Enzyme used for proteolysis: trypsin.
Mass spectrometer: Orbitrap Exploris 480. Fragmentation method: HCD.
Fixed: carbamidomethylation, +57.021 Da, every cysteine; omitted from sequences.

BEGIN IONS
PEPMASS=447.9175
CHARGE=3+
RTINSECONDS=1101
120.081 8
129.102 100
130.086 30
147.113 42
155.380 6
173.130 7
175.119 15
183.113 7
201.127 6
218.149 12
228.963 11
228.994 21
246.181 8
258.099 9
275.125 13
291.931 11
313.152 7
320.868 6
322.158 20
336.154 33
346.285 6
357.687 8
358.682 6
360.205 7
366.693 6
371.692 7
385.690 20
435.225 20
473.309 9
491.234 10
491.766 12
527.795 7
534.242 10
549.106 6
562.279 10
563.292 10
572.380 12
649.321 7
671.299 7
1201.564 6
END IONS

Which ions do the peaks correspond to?
  129.102 y1-H2O
  130.086 y1-NH3
  147.113 y1
  201.127 y2-NH3
  218.149 y2
  275.125 b2
  336.154 b6 2+
  385.690 b7 2+
  435.225 b8 2+
  473.309 y5
  491.766 b9 2+
  534.242 b5
  572.380 y6
  671.299 b6

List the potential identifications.
HHTGTHVVLAAAK (confidence 99%)